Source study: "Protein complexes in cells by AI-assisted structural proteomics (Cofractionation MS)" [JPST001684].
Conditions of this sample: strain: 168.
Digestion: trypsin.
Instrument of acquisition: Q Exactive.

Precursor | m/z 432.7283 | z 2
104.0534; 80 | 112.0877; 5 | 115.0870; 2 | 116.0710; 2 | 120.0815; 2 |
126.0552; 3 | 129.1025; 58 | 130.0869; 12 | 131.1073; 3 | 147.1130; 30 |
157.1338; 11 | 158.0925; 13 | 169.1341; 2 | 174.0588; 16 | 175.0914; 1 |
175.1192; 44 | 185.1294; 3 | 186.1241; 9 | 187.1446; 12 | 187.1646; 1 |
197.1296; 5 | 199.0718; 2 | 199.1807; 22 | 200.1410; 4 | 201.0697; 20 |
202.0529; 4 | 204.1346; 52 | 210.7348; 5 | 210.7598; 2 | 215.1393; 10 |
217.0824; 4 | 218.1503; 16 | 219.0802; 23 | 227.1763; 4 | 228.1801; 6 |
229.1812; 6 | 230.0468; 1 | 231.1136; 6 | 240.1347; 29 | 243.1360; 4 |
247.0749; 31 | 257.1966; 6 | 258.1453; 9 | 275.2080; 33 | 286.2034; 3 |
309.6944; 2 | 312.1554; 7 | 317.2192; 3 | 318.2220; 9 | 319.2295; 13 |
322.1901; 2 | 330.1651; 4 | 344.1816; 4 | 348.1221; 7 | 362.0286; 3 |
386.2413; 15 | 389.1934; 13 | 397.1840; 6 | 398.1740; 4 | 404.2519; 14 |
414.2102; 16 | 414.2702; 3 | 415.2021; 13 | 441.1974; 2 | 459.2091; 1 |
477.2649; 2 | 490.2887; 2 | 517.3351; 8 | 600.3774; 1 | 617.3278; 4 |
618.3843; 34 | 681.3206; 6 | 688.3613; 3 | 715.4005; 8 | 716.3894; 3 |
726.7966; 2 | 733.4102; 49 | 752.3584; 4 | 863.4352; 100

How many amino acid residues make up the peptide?
7 residues.

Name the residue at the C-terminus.
Residue: lysine (K).

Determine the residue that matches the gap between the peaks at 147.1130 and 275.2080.
The step is 128.0950; lysine (K) has residue mass 128.0950 and matches it.

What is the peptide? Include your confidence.
MDTIEKK, secure, 99%

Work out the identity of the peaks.
104.0534 -> immonium M; 129.1025 -> y1-H2O; 130.0869 -> y1-NH3; 147.1130 -> y1; 219.0802 -> a2; 247.0749 -> b2; 257.1966 -> y2-H2O; 275.2080 -> y2; 309.6944 -> y5++; 312.1554 -> internal DTI-H2O; 330.1651 -> internal DTI; 344.1816 -> internal TIE; 348.1221 -> b3; 386.2413 -> y3-H2O; 404.2519 -> y3; 459.2091 -> internal DTIE; 517.3351 -> y4; 600.3774 -> y5-H2O; 618.3843 -> y5; 715.4005 -> y6-H2O; 716.3894 -> y6-NH3; 733.4102 -> y6